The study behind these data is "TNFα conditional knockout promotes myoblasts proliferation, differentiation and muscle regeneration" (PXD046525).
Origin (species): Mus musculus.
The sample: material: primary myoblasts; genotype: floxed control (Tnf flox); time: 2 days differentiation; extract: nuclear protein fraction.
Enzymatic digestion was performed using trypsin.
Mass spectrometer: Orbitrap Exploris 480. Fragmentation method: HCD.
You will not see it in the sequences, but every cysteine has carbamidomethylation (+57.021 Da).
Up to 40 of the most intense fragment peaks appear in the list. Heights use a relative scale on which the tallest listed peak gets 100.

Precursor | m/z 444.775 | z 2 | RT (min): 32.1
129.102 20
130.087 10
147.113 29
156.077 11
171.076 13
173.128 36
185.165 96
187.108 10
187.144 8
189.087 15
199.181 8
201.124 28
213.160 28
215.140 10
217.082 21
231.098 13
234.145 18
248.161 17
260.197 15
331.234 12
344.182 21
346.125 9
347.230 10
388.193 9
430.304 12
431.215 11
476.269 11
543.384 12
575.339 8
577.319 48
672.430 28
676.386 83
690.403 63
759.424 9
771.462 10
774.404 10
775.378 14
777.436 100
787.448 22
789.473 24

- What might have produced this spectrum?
  VLTELVSK - near certain

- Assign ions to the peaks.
  129.10 -> y1-18, 130.09 -> y1-17, 147.11 -> y1, 185.17 -> a2, 213.16 -> b2, 215.14 -> y4-17^2, 234.15 -> y2, 344.18 -> int. LTE, 575.34 -> y5, 676.39 -> y6, 771.46 -> y7-18, 789.47 -> y7
Apparently also in the isolation window: TDEIVALK, charge 2, m/z 444.75; its peaks: 217.08 -> b2, 260.20 -> y2, 331.23 -> y3, 346.13 -> b3, 430.30 -> y4, 543.38 -> y5, 672.43 -> y6